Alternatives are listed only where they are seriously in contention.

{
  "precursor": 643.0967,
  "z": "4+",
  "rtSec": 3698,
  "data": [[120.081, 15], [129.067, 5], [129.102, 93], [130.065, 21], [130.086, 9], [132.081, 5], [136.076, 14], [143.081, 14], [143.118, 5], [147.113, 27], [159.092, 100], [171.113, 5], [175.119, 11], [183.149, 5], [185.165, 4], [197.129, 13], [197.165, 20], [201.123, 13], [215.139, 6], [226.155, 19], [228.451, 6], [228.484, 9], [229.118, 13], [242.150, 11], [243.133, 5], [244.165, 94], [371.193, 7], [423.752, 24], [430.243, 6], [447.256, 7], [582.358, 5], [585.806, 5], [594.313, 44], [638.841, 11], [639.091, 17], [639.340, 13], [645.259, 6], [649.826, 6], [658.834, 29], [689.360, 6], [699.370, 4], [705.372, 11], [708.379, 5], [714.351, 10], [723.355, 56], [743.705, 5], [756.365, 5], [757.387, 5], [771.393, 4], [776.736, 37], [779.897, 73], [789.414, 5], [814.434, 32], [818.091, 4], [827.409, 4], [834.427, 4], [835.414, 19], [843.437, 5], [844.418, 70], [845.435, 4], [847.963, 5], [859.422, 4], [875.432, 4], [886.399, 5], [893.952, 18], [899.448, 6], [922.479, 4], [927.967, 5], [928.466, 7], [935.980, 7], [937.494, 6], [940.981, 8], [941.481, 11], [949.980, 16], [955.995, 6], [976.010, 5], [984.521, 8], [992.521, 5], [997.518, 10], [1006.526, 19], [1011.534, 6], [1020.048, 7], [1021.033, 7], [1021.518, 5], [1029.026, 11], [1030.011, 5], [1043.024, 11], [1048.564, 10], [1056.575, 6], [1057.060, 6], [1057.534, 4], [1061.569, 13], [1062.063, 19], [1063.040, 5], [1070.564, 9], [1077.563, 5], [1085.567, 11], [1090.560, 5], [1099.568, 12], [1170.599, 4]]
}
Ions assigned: 147.113 y1 +K; 244.165 y2 +P; 430.243 y3 +W; 689.360 y6 +SAT; 875.432 y7 +W; 1057.534 y17(2+); 705.372 y17(3+); 743.705 y18(3+) +D; 776.736 y19(3+) +V; 814.434 y20(3+) +I; 847.963 b14(2+); 984.521 b16(2+) +WS; 1020.048 b17(2+) +A; 1070.564 b18(2+) +T; 129.102 y1-H2O; 130.086 y1-NH3; 226.155 y2-H2O; 927.967 y15-H2O(2+); 928.466 y15-NH3(2+); 1048.564 b9-NH3; 976.010 b16-NH3(2+); 1011.534 b17-NH3(2+); 1061.569 b18-H2O(2+); 1062.063 b18-NH3(2+); 638.841 prec-NH3(4+); 159.092 W immonium; 639.091 prec-NH3(4+) 13C; 639.340 prec-NH3(4+) 13C2
ID: KIVDQIRPDRQTLMWSATWPK (prob. 0.99)
Mods: none; Molecular formula: C116H185N33O31S; Error: -2.3 ppm; Cleavages seen: 11 of 20; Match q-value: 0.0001; Observed mass: 2568.358 Da; Residues the ladder does not order: Q5-M14

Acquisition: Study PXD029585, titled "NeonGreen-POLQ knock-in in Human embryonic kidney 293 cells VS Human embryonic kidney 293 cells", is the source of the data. The sample was obtained from Homo sapiens. Experimental condition: strain: HEK-293T; material: nuclear extract; extract: mNeonGreen-Trap immunoprecipitation. Proteins were cut into peptides with trypsin. The spectra come from Orbitrap Exploris 480, and fragmentation was by HCD.